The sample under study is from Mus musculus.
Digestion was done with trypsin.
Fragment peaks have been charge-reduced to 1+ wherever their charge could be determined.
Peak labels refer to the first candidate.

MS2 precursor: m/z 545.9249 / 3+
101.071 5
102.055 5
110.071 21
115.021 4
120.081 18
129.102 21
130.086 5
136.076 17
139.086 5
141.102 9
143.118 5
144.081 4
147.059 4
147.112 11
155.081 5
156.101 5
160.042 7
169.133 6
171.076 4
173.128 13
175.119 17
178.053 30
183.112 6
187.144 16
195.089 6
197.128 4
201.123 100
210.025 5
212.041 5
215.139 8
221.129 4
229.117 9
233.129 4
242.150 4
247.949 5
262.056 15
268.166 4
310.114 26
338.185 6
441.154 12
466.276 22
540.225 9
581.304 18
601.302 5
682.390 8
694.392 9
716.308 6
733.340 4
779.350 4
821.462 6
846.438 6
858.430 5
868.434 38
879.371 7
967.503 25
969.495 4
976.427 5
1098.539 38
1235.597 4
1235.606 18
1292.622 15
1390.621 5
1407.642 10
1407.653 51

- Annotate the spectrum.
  {"y1": 175.12, "y2": 338.19, "y3": 466.28, "y4": 581.30, "y5": 694.39, "y6": 868.43, "y7": 967.50, "y8": 1098.54, "y9": 1235.61, "y10": 1292.62, "y11": 1407.65, "b2": 229.12, "y11-NH3": 1390.62, "a2": 201.12, "internal GH": 195.09, "internal DGH": 310.11, "internal DGHM": 441.15, "H immonium": 110.07, "Y immonium": 136.08}

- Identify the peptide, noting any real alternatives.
  DIDGHMVC[+71.0371]LDKYR [90%]

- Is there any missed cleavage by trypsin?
  The chain stayed uncut after K11, which makes 1.